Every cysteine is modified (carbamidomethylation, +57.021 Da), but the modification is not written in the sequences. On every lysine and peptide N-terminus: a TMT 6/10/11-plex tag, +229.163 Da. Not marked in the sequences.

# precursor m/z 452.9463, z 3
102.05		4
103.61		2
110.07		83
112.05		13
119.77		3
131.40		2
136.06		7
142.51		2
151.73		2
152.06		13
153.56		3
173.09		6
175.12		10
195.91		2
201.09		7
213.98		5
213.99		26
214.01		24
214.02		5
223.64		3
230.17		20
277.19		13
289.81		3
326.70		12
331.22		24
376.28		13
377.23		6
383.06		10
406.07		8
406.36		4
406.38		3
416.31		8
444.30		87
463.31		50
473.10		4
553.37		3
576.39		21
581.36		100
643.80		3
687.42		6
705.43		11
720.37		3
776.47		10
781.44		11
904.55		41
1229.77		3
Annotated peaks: 376.28 (y1+ +K), 463.31 (y2+ +S), 576.39 (y3+ +L), 705.43 (y4+ +E), 776.47 (y5+ +A), 331.22 (b1+ +T), 444.30 (b2+ +I), 581.36 (b3+ +H), 326.70 (b4++ +A), 781.44 (b5+ +E), 687.42 (y4-H2O+), 416.31 (a2+), 553.37 (a3+), 173.09 (int(AE-CO)), 201.09 (int(AE)), 102.05 (immonium E), 110.07 (immonium H), 230.17 (intact tag)
Match: TIHAELSK
Estimated confidence: 99%
Calculated monoisotopic mass: 1355.8178 Da; Precursor error: -0.6 ppm; Matched intensity: 68%; Protein match: Peptidyl-prolyl cis-trans isomerase FKBP8 (FKBP8, Q14318); Organism: Homo sapiens; Order taken from the database: none

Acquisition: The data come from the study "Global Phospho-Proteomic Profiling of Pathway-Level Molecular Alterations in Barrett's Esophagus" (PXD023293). Organism: Homo sapiens. The sample: material: esophageal biopsy; multiplexed: Barrett's esophagus, paired adjacent normal and non-Barrett's control biopsies. Proteins were subjected to digestion with trypsin. Spectrometer: Q Exactive HF-X. Peaks come from MaxQuant's processed lists, in which most multiply charged fragments are given as 1+.